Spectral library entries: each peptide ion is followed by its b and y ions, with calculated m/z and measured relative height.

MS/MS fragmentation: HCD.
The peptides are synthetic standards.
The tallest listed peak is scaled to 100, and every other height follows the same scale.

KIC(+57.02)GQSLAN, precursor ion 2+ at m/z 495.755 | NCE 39
133.061 100 y1
204.098 26 y2
242.186 3 b2
294.152 3 b5++
337.668 2 b6++
402.217 5 b3
459.238 2 b4
587.297 9 b5
674.329 25 b6
787.413 9 b7
858.450 3 b8

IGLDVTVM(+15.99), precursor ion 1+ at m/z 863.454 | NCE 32
166.053 99 y1
171.113 16 b2
265.122 47 y2
284.197 13 b3
366.169 34 y3
399.224 100 b4
465.238 22 y4
498.292 24 b5
599.340 28 b6
698.408 12 b7

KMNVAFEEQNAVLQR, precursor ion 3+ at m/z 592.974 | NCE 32
175.119 30 y1
208.634 2 y3++
258.169 2 y4++
260.143 2 b2
303.178 25 y2
374.186 4 b3
410.705 2 b7++
416.262 96 y3
473.254 21 b4
515.330 100 y4
544.291 42 b5
586.367 60 y5
596.277 3 b10++
631.795 10 b11++
691.360 42 b6
700.410 84 y6
820.402 38 b7
828.469 21 y7
949.445 18 b8
957.511 11 y8
1077.503 11 b9
1086.554 2 y9

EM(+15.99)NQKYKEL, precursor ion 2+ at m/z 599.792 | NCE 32
132.102 42 y1
261.145 27 y2
277.085 44 b2
389.239 76 y3
391.128 16 b3
461.753 20 y7++
469.724 22 b7++
519.187 20 b4
534.245 100 b8++
535.271 29 y8++
552.303 49 y4
647.282 7 b5
680.398 60 y5
808.456 16 y6
810.345 44 b6
922.499 80 y7
938.440 31 b7
1067.483 9 b8

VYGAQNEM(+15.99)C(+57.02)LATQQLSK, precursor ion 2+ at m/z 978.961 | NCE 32
147.113 53 y1
234.145 87 y2
263.139 40 b2
320.160 97 b3
347.229 73 y3
475.287 42 y4
603.346 56 y5
704.394 96 y6
775.431 100 y7
888.515 44 y8
1048.546 71 y9
1195.581 35 y10
1324.624 26 y11
1438.667 43 y12

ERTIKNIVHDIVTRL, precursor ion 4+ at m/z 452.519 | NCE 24
132.102 5 y1
301.205 3 y5++
314.692 3 b5++
358.719 3 y6++
364.549 30 b9+++
371.714 6 b6++
387.199 5 b3
389.251 35 y3
393.900 3 y10+++
402.891 100 b10+++
427.248 21 y7++
428.256 8 b7++
436.598 10 y11+++
440.586 40 b11+++
473.609 2 b12+++
474.293 3 y12+++
476.782 17 y8++
477.790 16 b8++
488.319 95 y4
500.283 30 b4
507.975 3 y13+++
533.324 13 y9++
546.320 27 b9++
590.346 56 y10++
601.403 29 y5
603.833 46 b10++
628.378 14 b5
654.393 8 y11++
660.375 13 b11++
716.430 22 y6
853.489 3 y7

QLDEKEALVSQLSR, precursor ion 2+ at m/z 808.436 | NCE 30
175.119 20 y1
242.150 17 b2
262.151 11 y2
357.177 14 b3
375.235 11 y3
486.219 14 b4
503.294 11 y4
565.830 20 y10++
590.326 74 y5
614.314 3 b5
630.351 23 y11++
687.865 23 y12++
689.394 57 y6
743.357 9 b6
744.407 11 y13++
802.478 54 y7
814.394 6 b7
873.515 74 y8
927.478 3 b8
1002.558 100 y9
1130.653 40 y10
1259.695 20 y11
1374.722 29 y12

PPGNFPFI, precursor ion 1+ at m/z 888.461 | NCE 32
252.134 5 b3
279.170 10 y2
366.177 49 b4
376.223 53 y3
513.246 100 b5
523.292 20 y4
757.367 15 b7
791.409 45 y7

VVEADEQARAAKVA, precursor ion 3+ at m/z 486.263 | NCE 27
189.123 5 y2
199.144 25 b2
317.218 3 y3
328.187 2 b3
407.748 1 y8++
472.270 5 y9++
529.783 8 y10++
565.302 24 y11++
629.823 100 y12++
634.833 4 b12++
679.357 23 y13++
686.431 2 y7
1058.559 1 y10

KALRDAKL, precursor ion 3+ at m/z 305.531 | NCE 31
132.102 56 y1
200.139 16 b2
260.197 12 y2
292.679 7 b5++
301.685 5 y5++
328.198 16 b6++
331.234 7 y3
358.227 9 y6++
393.745 30 y7++
584.352 47 b5
602.362 21 y5
655.389 100 b6
715.446 5 y6

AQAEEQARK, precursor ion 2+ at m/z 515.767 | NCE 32
147.113 6 y1
200.103 41 b2
271.140 9 b3
303.214 3 y2
374.251 5 y3
380.701 2 y6++
400.183 1 b4
416.220 13 y7++
502.310 12 y4
631.352 23 y5
760.395 32 y6
831.432 100 y7

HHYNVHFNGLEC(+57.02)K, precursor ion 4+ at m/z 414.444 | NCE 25
138.066 1 b2++
147.113 9 y1
275.125 14 b2
276.619 2 b4++
307.143 25 y2
335.492 2 y8+++
350.495 10 b8+++
369.502 10 b9+++
394.683 22 b6++
436.186 35 y3
438.188 2 b3
468.217 9 b7++
502.735 1 y8++
525.239 17 b8++
549.270 7 y4
552.231 2 b4
553.749 100 b9++
606.292 8 y5
609.290 1 y10++
610.291 4 b10++
651.300 14 b5
720.334 4 y6
788.359 2 b6

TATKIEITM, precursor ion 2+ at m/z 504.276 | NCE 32
150.058 100 y1
173.092 32 b2
251.106 77 y2
274.140 4 b3
322.684 1 b6++
402.235 8 b4
429.750 4 b8++
515.319 18 b5
606.317 1 y5
644.361 51 b6
734.412 5 y6
757.445 35 b7
835.459 23 y7
858.493 8 b8
906.496 3 y8